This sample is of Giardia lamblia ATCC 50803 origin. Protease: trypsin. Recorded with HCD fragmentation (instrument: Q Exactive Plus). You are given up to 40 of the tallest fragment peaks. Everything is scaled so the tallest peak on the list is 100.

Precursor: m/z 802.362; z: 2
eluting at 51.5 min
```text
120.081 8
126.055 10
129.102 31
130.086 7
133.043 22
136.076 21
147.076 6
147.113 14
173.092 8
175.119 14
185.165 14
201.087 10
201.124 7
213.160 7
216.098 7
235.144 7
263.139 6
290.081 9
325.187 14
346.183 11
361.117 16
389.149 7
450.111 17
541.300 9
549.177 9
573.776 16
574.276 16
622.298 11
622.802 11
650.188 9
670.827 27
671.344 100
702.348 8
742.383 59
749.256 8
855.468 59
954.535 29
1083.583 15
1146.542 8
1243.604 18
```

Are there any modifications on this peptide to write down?
Yes, it carries carbamidomethylation on C3 and carbamidomethylation on C4.

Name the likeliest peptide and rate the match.
1. AEC[Carbamidomethyl]C[Carbamidomethyl]EVLAPVEGNR (prob. 99%)

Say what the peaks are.
175.119 is y1 | 346.183 is y3 | 671.344 is y6 | 742.383 is y7 | 855.468 is y8 | 954.535 is y9 | 1083.583 is y10 | 1243.604 is y11 | 622.298 is y11++ | 201.087 is b2 | 361.117 is b3 | 650.188 is b5 | 749.256 is b6 | 173.092 is a2 | 185.165 is int(VL-CO) | 213.160 is int(VL) | 290.081 is int(EC[Carbamidomethyl]) | 389.149 is int(C[Carbamidomethyl]EV) | 450.111 is int(EC[Carbamidomethyl]C[Carbamidomethyl]) | 549.177 is int(C[Carbamidomethyl]C[Carbamidomethyl]EV) | 133.043 is imm C(cam) | 622.802 is y11++ iso1

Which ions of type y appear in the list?
y1, y3, y6, y7, y8, y9, y10 and y11.

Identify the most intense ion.
It is y6 at m/z 671.344: the last 6 residues (PVEGNR), charge 1+.

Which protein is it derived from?
Kinase, NEK (GL50803_0095717, A8B2L1, Giardia intestinalis), residues 935 to 948.

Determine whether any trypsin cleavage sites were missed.
There are none.